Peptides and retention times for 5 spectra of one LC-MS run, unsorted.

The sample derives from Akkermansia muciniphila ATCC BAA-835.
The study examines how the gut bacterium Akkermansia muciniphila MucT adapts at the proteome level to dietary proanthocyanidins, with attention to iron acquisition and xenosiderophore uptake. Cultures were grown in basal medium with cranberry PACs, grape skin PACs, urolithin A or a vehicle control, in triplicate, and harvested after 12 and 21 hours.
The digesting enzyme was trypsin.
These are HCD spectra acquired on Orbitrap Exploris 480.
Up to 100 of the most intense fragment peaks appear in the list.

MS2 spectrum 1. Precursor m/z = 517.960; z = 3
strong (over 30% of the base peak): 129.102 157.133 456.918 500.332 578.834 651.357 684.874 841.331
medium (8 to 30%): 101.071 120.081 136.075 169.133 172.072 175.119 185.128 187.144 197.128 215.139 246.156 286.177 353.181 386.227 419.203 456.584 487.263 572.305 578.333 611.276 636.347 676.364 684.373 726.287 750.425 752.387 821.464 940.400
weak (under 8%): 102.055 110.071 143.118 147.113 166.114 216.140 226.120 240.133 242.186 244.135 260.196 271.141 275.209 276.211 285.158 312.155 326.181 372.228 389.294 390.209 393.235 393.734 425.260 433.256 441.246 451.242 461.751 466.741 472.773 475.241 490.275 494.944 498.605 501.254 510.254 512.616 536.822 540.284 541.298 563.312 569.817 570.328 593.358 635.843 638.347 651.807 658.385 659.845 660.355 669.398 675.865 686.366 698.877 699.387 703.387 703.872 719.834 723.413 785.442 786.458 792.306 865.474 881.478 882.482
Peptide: ALPDVRDGLKPSQR
Confidence: 99%
Fragment assignments: 175.119 y1; 390.209 y3; 487.263 y4; 244.135 y4^2; 393.235 y7^2; 578.333 y10^2; 635.843 y11^2; 684.373 y12^2; 456.584 y12^3; 185.128 b2; 882.482 y8-H2O; 569.817 y10-NH3^2; 675.865 y12-NH3^2; 157.133 a2; 101.071 imm Q; 393.734 y7^2 13C; 676.364 y12-NH3^2 13C
Probably co-isolated: TLAVPEHLR (2+, m/z 518.30): 215.139 b2; 286.177 b3; 425.260 y3; 651.357 y5; 750.425 y6; 821.464 y7
Elution time: 17.9 minutes

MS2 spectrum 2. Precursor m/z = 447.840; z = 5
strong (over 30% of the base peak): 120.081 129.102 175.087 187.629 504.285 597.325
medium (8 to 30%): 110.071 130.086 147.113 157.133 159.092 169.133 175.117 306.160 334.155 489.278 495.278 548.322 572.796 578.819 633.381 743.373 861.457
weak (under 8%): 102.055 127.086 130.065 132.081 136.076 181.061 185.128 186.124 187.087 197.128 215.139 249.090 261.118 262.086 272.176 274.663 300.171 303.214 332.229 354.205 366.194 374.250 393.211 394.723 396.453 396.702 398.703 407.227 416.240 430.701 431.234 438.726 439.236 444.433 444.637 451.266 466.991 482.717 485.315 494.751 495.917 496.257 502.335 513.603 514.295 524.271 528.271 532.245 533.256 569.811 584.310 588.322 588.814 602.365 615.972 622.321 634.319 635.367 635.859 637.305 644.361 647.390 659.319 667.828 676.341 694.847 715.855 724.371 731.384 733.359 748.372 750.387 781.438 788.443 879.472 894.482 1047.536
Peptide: KLEPQTHAYHEIWLDAKR
Confidence: 99%
Fragment assignments: 175.117 y1; 303.214 y2; 374.250 y3; 187.629 y3^2; 489.278 y4; 602.365 y5; 788.443 y6; 394.723 y6^2; 451.266 y7^2; 584.310 y9^2; 513.603 y12^3; 622.321 y15^3; 667.828 b11^2; 724.371 b12^2; 354.205 b3-NH3; 659.319 b11-NH3^2; 715.855 b12-NH3^2; 444.433 p-NH3^5; 102.055 imm E; 110.071 imm H; 136.076 imm Y; 159.092 imm W; 444.637 p-NH3^5 13C
Elution time: 19.9 minutes

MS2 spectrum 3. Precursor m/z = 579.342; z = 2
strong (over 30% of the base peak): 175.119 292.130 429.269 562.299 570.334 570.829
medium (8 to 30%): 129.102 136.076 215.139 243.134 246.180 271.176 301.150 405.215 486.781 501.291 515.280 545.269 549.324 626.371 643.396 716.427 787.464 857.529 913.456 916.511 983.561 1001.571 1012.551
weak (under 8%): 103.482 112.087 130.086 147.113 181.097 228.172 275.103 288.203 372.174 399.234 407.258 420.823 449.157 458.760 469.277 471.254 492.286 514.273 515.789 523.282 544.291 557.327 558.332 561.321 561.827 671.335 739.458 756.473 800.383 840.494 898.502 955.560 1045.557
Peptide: KGDTLGAIARR
Confidence: 99%
Fragment assignments: 175.119 y1; 643.396 y6; 756.473 y7; 857.529 y8; 429.269 y8^2; 486.781 y9^2; 301.150 b3; 515.280 b5; 983.561 b10; 492.286 b10^2; 626.371 y6-NH3; 739.458 y7-NH3; 840.494 y8-NH3; 1012.551 y10-NH3; 955.560 a10; 570.334 p-H2O^2; 570.829 p-NH3^2; 215.139 TL internal; 112.087 imm R-NH3
Probably co-isolated: LEEAGAKVDVK (2+, m/z 579.82): 147.113 y1; 243.134 b2; 246.180 y2; 372.174 b3; 716.427 y7; 787.464 y8; 913.456 b9; 916.511 y9
Elution time: 10.9 minutes

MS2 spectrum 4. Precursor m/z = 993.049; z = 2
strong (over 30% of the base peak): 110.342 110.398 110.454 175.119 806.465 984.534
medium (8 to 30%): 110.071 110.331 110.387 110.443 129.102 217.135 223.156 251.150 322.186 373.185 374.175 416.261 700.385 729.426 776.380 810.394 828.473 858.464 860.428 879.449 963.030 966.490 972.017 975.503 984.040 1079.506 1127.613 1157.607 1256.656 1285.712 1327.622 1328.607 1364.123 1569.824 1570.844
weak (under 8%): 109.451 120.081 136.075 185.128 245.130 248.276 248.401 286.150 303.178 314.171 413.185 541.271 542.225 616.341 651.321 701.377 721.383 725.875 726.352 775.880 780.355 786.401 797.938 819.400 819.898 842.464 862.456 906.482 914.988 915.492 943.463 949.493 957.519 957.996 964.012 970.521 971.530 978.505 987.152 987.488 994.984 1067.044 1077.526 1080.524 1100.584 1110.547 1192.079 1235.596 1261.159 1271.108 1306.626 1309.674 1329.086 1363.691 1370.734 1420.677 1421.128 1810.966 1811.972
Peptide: MLELGRKGLEEIAELQR
Confidence: 99%
Fragment assignments: 175.119 y1; 303.178 y2; 416.261 y3; 616.341 y5; 729.426 y6; 858.464 y7; 1100.584 y9; 1157.607 y10; 1285.712 y11; 806.465 y14^2; 245.130 b2; 374.175 b3; 700.385 b6; 828.473 b7; 1127.613 b10; 1256.656 b11; 1569.824 b14; 1810.966 b16; 286.150 y2-NH3; 797.938 y14-NH3^2; 862.456 y15-NH3^2; 217.135 a2; 984.040 p-H2O^2; 984.534 p-NH3^2; 314.171 EIA internal; 1811.972 b16 13C
Elution time: 33.5 minutes

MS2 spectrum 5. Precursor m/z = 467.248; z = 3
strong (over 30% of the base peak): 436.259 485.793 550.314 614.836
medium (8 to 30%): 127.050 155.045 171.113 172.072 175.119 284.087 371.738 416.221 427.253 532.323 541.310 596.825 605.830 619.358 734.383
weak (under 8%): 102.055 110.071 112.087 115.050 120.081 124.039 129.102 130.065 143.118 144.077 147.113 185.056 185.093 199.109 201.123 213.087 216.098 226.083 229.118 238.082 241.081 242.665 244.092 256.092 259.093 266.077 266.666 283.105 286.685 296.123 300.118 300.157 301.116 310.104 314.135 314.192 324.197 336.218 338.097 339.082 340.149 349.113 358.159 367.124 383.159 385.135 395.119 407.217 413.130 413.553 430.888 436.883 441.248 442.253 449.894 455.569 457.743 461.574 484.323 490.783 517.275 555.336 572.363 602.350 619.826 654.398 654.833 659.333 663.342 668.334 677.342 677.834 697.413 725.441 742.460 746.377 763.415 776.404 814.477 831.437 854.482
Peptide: GNEEVEAVLQRR
Confidence: 99%
Fragment assignments: 175.119 y1; 572.363 y4; 286.685 y4^2; 336.218 y5^2; 371.738 y6^2; 436.259 y7^2; 485.793 y8^2; 550.314 y9^2; 614.836 y10^2; 172.072 b2; 301.116 b3; 314.192 y2-NH3; 442.253 y3-NH3; 555.336 y4-NH3; 654.398 y5-NH3; 725.441 y6-NH3; 854.482 y7-NH3; 427.253 y7-H2O^2; 541.310 y9-H2O^2; 605.830 y10-H2O^2; 663.342 y11-NH3^2; 155.045 b2-NH3; 283.105 b3-H2O; 284.087 b3-NH3; 413.130 b4-NH3; 144.077 a2; 461.574 p-NH3^3; 143.118 AV-CO internal; 171.113 AV internal; 201.123 EV-CO internal; 216.098 NE-CO internal; 226.083 NE-H2O internal; 229.118 EV internal; 241.081 EE-H2O internal; 244.092 NE internal; 259.093 EE internal; 300.157 VEA internal; 340.149 EEV-H2O internal; 358.159 EEV internal; 102.055 imm E; 112.087 imm R-NH3
Probably co-isolated: TPDSPFIR (2+, m/z 466.75): 199.109 b2; 314.135 b3; 532.323 y4; 619.358 y5; 734.383 y6; 831.437 y7
Elution time: 22.3 minutes